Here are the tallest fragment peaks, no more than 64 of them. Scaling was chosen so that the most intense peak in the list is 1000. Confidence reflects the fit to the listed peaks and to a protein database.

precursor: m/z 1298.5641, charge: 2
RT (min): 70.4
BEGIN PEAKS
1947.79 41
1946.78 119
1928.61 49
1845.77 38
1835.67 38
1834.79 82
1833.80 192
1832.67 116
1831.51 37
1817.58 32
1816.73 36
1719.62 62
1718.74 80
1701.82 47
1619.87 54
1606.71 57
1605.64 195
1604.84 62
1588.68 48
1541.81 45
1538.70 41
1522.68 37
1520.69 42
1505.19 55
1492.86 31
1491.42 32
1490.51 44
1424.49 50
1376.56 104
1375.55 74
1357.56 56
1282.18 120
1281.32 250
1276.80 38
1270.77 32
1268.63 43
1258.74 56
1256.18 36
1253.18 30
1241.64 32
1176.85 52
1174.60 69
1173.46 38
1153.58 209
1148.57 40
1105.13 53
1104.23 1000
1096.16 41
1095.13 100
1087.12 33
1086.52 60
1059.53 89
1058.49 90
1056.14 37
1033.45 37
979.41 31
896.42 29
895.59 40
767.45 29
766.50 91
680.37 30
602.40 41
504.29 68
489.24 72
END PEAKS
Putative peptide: QYVPYIDINDSDDYEFDNTNR
Match confidence: 0.90
Molecular formula: C113H158N28O43
Monoisotopic mass: 2595.1038 Da
Intensity explained: 19%
Cleavages seen: 9 of 20
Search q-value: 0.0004
Protein: 2-ketoglutarate ferredoxin oxidoreductase subunit beta (G3A49_09720, A0A6C0UZH6)
Protein positions: 221-241
Organism: Haloferax volcanii
Observed mass: 2595.114 Da
Matched peaks: y4 (504.29); y5-NH3 (602.40); y6 (766.50); y6 isotope (767.45); y7 (895.59); y7 isotope (896.42); y8 (1058.49); y9 (1173.46); y11-H2O (1357.56); y11 (1375.55); y12 (1490.51); y12 isotope (1491.42); b13-H2O (1520.69); b13 (1538.70); y13 (1604.84); b14 (1701.82); y15 (1832.67)

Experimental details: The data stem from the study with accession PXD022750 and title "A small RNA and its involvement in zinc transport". The sample derives from Haloferax volcanii. Sample details: strain: H66; genotype: wild type; material: cells; extract: cytosolic fraction; medium: Hv-Ca medium with uracil; time: exponential phase (OD650 0.6-0.74). Digested with trypsin. MS instrument: LTQ Orbitrap Velos | fragmentation: CID. Expect fragment mass errors of up to 0.5 m/z.